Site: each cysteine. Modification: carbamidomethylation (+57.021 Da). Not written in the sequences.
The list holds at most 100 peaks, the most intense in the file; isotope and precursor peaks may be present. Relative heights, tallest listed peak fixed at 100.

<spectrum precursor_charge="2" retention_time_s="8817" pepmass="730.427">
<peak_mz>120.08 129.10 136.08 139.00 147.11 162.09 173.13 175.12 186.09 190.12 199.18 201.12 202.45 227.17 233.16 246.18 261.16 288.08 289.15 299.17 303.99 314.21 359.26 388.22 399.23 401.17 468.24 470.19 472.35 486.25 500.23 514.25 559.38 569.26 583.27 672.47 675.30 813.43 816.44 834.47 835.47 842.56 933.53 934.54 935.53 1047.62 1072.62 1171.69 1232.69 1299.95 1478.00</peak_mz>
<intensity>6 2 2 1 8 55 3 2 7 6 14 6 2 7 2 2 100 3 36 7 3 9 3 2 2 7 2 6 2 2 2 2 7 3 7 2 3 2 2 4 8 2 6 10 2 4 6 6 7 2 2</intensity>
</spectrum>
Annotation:
y1 +K	147.11
y2 +V	246.18
y3 +L	359.26
y4 +L	472.35
y5 +S	559.38
y6 +I	672.47
y8 +GL	842.56
y10 +DD	1072.62
y11 +V	1171.69
b2 +[+26.0157]-VY	289.15
b3 +V	388.22
b6 +DDG	675.30
y1-H2O	129.10
a2	261.16
int IS-CO	173.13
int LI-CO	199.18
int IS	201.12
int LI	227.17
int DDG	288.08
int LIS	314.21
int DGLI	399.23
int DDGL	401.17
Y immonium	136.08
Ranking: {"[+26.0157]-VYVDDGLISLLVK": 0.90}
Modifications: an acetaldehyde adduct on the N-terminus | Calculated monoisotopic mass: 1458.8334 Da | Share of listed intensity explained: 59% | Cleavages seen: 10 of 12 | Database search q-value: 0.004 | Source protein: Pyruvate kinase PKM (PKM, P11979) | Neutral mass: 1458.839 Da

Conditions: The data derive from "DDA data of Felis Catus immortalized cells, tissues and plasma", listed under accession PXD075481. The sample was taken from Felis catus. Recorded for this sample: material: brain tissue; health: healthy. Proteolysis: trypsin. The fragmentation method was HCD, and the measurements were made on Q Exactive HF.